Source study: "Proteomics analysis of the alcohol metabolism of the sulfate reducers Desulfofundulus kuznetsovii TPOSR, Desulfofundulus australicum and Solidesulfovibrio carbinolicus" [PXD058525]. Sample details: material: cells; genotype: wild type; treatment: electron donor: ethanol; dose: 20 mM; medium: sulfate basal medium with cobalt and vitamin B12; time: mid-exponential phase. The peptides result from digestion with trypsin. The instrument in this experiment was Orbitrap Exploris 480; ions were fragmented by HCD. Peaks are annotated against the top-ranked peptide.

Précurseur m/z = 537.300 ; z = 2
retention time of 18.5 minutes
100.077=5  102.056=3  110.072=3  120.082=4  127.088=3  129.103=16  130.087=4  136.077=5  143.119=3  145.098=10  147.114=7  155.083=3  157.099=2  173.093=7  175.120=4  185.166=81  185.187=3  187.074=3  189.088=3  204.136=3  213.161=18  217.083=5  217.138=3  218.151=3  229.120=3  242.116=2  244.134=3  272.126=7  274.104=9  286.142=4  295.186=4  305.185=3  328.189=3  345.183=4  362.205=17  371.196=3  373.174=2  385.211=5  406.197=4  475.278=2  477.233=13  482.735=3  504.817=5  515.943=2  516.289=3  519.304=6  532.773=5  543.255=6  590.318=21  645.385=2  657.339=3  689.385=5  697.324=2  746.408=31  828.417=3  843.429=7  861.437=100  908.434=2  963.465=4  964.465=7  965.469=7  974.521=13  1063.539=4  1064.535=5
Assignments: y1 +K at 147.114, y2 +A at 218.151, y3 +S at 305.185, y4 +G at 362.205, y5 +D at 477.233, y6 +L at 590.318, y7 +V at 689.385, y8 +G at 746.408, y9 +D at 861.437, y10 +I at 974.521, b2 +VI at 213.161, b3 +D at 328.189, b4 +G at 385.211, y1-H2O at 129.103, y1-NH3 at 130.087, y9-H2O at 843.429, a2 at 185.166, GV internal at 157.099, ID internal at 229.120, DGV internal at 272.126, IDG internal at 286.142, LDGS internal at 373.174
Suggested sequence: VIDGVLDGSAK
Confidence: 0.99
Chemical formula: C46H80N12O17
Bonds covered: 10 of 10
Residues the ladder does not order: none